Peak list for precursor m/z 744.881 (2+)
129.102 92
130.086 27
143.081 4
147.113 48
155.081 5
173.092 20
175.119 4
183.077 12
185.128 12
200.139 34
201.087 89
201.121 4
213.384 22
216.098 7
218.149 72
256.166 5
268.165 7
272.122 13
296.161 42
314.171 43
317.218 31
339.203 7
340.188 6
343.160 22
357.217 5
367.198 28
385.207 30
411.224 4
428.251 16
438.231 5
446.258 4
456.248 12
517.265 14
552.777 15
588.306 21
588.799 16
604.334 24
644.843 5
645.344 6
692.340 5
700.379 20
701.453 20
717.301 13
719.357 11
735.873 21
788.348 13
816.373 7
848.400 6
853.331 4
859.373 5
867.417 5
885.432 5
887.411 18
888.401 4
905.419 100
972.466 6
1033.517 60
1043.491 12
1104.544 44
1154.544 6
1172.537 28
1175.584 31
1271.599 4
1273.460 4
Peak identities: 147.113 is y1, 218.149 is y2, 317.218 is y3, 446.258 is y4, 604.334 is y6, 719.357 is y7, 848.400 is y8, 905.419 is y9, 1033.517 is y10, 517.265 is y10²⁺, 1104.544 is y11, 552.777 is y11²⁺, 1175.584 is y12, 588.306 is y12²⁺, 644.843 is y13²⁺, 201.087 is b2, 314.171 is b3, 385.207 is b4, 456.248 is b5, 885.432 is b9, 972.466 is b10, 1043.491 is b11, 1172.537 is b12, 1271.599 is b13, 129.102 is y1-H2O, 130.086 is y1-NH3, 200.139 is y2-H2O, 201.121 is y2-NH3, 428.251 is y4-H2O, 887.411 is y9-H2O, 888.401 is y9-NH3, 183.077 is b2-H2O, 296.161 is b3-H2O, 367.198 is b4-H2O, 438.231 is b5-H2O, 867.417 is b9-H2O, 1154.544 is b12-H2O, 173.092 is a2, 735.873 is p-H2O²⁺, 143.081 is internal-AA, 185.128 is internal-AL, 256.166 is internal-ALA, 645.344 is y13²⁺ 13C
Possible peptides:
- EALAAKGEDSAEVAK, secure
PTMs: none
Formula: C62H105N17O25
Calculated monoisotopic mass: 1487.7468 Da
Backbone bonds with an ion: 13 of 14
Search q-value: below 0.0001
Species: Dreissena polymorpha
Measured neutral mass: 1487.747 Da

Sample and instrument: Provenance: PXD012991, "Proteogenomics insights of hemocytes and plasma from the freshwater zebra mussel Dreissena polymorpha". In terms of species, the sample is from Dreissena polymorpha. For digestion, trypsin was used. MS/MS acquired on Q Exactive.